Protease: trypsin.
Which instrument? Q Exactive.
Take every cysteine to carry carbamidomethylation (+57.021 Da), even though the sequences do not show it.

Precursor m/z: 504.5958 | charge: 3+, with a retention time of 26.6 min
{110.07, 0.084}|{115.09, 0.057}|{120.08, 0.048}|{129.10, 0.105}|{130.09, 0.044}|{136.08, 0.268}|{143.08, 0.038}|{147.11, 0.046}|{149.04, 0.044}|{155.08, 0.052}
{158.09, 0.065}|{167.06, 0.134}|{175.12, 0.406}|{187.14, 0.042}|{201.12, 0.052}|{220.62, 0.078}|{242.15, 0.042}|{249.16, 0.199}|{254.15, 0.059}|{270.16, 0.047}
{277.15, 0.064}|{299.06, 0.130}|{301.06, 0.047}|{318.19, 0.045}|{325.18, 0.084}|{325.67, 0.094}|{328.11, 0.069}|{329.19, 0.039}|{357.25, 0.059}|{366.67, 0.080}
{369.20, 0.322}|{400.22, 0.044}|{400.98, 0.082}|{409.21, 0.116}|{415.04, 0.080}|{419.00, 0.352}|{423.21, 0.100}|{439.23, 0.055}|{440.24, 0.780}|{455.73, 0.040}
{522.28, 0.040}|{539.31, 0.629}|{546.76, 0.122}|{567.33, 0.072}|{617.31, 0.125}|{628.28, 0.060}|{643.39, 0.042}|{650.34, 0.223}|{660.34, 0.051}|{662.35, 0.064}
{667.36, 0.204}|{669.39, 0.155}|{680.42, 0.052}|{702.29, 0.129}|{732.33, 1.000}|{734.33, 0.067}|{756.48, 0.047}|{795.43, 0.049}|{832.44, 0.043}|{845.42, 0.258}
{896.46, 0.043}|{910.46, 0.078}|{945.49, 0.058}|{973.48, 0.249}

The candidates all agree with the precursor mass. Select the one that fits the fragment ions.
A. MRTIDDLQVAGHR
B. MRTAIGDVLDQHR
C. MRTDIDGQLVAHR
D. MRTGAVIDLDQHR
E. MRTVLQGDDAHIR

A, MRTIDDLQVAGHR. How many b and y ions match? 13 for A, 3 for B, 4 for C, 4 for D and 1 for E.

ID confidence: high
Fragment matches: 175.12 = y1, 369.20 = y3, 440.24 = y4, 220.62 = y4²⁺, 539.31 = y5, 270.16 = y5²⁺, 667.36 = y6, 617.31 = b5, 732.33 = b6, 366.67 = b6²⁺, 845.42 = b7, 423.21 = b7²⁺, 973.48 = b8, 158.09 = y1-NH3, 522.28 = y5-NH3, 650.34 = y6-NH3, 325.67 = y6-NH3²⁺, 439.23 = y8-H2O²⁺, 945.49 = a8, 242.15 = int. LQ, 110.07 = imm(H)